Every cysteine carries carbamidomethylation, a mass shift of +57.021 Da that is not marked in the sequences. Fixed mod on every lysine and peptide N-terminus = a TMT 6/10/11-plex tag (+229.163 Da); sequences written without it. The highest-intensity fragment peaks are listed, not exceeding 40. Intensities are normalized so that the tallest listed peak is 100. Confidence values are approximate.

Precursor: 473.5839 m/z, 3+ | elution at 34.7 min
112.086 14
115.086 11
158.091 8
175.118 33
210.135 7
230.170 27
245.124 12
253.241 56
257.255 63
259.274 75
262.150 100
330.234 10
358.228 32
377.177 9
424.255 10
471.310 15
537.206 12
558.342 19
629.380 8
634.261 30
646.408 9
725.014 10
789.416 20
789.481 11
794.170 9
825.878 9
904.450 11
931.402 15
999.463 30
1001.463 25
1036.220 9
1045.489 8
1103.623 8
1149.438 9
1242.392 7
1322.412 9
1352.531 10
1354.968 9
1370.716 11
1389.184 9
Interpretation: QISARPCN[Deamidated]SR [0.99]
Precursor error: -0.0 ppm
Matched intensity: 44%
Backbone bonds with an ion: 9 of 9
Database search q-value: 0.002
Fragment annotation:
- y2, 262.150
- y1, 175.118
- b1, 358.228
- y5, 634.261
- tag ion, 230.170
- b3, 558.342
- b2, 471.310
- y8-NH3, 931.402
- Imm-R-NH3, 112.086
- y4, 537.206
- y2-NH3, 245.124
- a1, 330.234
- y3, 377.177
- y1-NH3, 158.091
- b4, 629.380

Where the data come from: Organism: Mytilus galloprovincialis. Recorded for this sample: run type: fraction series; material: gills; mixed conditions: control, solvent control (acetone) and TDCPP 10 µg/L at 7 and 28 days; extract: high pH reversed-phase peptide fraction; fraction: fraction 4. For digestion, trypsin was used. Acquired on LTQ Orbitrap Elite.